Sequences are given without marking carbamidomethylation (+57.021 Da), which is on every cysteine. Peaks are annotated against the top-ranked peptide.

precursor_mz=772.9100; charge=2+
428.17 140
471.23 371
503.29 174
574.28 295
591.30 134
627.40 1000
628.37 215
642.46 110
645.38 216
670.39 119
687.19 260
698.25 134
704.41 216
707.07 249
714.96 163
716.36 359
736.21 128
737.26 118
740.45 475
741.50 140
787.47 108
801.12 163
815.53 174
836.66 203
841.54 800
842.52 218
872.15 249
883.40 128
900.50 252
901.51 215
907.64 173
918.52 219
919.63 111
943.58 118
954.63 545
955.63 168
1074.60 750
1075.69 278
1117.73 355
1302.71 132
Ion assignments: 471.23: y4 | 627.40: y5 | 740.45: y6 | 841.54: y7 | 954.63: y8 | 1117.73: y9 | 1302.71: y11 | 716.36: y12²⁺ | 428.17: b4 | 591.30: b5 | 704.41: b6 | 918.52: b8 | 1074.60: b9 | 574.28: b5-NH3 | 787.47: b7-H2O | 900.50: b8-H2O | 707.07: b12²⁺ or y12-H2O²⁺ | 628.37: y5 iso1 | 741.50: y6 iso1 | 842.52: y7 iso1 | 919.63: b8 iso1 | 955.63: y8 iso1 | 1075.69: b9 iso1
Shortlist:
1) NQNAYLTIRPQIN (0.99)
Formula: C67H109N21O21; Theoretical neutral mass: 1543.8107 Da; Precursor mass error: -3.4 ppm; Intensity explained: 73%; Bond coverage: 8 of 12; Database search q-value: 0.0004; Source protein: P110 membrane protein (p110, Q600G1); Protein's organism: Mesomycoplasma hyopneumoniae; Measured neutral mass: 1543.805 Da; Residues the ladder does not order: N3-A4, P10-N13

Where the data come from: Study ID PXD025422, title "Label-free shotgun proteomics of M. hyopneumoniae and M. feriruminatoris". The study covers Mesomycoplasma hyopneumoniae 232 and Mycoplasma feriruminatoris. Recorded for this sample: strain: 232; material: cells; medium: Hayflick medium without glucose with 0.5% sodium pyruvate; time: 48 h growth. Proteolysis was carried out with trypsin. Peptides were fragmented with CID and the spectra were recorded on LTQ Orbitrap Velos. Expect fragment mass errors of up to 0.5 m/z.